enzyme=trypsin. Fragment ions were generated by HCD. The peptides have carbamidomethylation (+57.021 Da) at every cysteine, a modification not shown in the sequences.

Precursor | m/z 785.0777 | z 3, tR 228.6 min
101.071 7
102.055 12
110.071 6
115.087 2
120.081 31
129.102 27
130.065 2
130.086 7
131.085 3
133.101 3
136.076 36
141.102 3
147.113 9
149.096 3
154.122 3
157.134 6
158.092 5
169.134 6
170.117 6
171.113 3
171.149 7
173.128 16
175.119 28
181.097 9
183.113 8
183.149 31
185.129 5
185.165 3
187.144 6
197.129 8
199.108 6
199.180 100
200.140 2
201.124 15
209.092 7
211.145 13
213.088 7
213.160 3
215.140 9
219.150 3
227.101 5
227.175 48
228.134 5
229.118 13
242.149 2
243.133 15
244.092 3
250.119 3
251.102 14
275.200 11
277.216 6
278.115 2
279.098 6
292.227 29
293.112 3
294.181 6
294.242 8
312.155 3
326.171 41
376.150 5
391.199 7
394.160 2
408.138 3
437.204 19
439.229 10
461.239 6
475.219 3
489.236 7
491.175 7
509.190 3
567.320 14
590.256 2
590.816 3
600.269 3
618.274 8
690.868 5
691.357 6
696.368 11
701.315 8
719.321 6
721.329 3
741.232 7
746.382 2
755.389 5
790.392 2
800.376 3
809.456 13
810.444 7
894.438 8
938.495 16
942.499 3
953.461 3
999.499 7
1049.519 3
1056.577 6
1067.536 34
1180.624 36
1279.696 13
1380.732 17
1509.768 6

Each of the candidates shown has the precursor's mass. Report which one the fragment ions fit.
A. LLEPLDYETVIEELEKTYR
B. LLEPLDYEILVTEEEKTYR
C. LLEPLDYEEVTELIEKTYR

A, i.e. LLEPLDYETVIEELEKTYR. How many b and y ions match? 17 for A, 11 for B and 12 for C.

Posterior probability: 0.99
Peaks accounted for:
immonium E	102.055
immonium Y	136.076
y1-NH3	158.092
int(TV-CO)	173.128
y1	175.119
int(TV-H2O)	183.113
int(PL-CO)	183.149
int(VI-CO)	185.165
int(EP-CO)	199.108
a2	199.180
int(TV)	201.124
int(EP-H2O)	209.092
int(PL)	211.145
int(VI)	213.160
int(LE-CO)	215.140
int(EP)	227.101
b2	227.175
int(LD)	229.118
int(LE)	243.133
int(DY-CO)	251.102
int(DY)	279.098
int(YE)	293.112
int(PLD)	326.171
int(YET-H2O)	376.150
int(YET)	394.160
int(DYE)	408.138
y3	439.229
y7-NH3^2+	461.239
int(PLDY)	489.236
int(DYET)	509.190
y4	567.320
y9^2+	590.816
int(PLDYE)	618.274
y11^2+	690.868
y5	696.368
int(PLDYET)	719.321
y12-H2O^2+	746.382
y12^2+	755.389
y6	809.456
y14^2+	894.438
y7	938.495
y16^2+	999.499
y8-H2O	1049.519
y8	1067.536
y9	1180.624
y10	1279.696
y11	1380.732
y12	1509.768